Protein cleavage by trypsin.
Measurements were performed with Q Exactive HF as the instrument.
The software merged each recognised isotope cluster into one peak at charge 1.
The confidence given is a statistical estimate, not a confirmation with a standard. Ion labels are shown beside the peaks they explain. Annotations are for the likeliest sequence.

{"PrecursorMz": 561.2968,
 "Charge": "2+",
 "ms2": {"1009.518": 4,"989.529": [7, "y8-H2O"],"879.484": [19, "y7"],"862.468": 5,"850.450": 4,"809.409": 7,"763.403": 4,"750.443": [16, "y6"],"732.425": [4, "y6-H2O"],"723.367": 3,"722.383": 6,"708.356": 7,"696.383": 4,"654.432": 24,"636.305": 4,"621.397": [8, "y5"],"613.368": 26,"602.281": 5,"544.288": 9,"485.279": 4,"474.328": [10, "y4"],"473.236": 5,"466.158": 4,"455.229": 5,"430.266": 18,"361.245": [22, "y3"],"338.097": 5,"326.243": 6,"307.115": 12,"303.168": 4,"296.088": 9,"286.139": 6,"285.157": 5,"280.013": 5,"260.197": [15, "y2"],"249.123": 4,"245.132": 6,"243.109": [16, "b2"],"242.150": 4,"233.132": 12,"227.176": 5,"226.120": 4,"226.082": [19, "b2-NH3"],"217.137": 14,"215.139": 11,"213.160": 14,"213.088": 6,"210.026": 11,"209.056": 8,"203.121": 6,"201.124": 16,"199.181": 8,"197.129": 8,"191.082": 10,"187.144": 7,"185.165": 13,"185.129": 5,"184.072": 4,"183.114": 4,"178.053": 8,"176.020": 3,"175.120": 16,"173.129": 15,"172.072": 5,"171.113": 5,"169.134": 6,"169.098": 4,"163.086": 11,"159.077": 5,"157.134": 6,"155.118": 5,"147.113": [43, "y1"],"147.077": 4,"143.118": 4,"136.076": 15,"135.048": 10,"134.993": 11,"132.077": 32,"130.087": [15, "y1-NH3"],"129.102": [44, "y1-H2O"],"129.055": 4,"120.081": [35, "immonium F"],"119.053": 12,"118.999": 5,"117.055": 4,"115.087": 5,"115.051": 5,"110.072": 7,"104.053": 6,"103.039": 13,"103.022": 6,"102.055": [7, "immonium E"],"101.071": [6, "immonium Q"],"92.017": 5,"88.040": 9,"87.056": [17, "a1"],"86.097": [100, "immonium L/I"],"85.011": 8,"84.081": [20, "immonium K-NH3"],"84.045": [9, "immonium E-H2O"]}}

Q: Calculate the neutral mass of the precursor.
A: 1120.579 Da [(m/z − 1.00728) × 2].

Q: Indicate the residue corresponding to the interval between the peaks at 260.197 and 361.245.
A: The gap equals 101.048 and corresponds to threonine (T), which has a residue mass of 101.048.

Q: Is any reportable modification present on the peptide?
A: Negative.

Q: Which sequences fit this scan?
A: NQEEFLTIK
Confidence: 0.99

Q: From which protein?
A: Chromatin structure-remodeling complex protein RSC3 (RSC3, Q06639, Saccharomyces cerevisiae), residues 223 to 231.

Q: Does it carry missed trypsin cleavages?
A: No.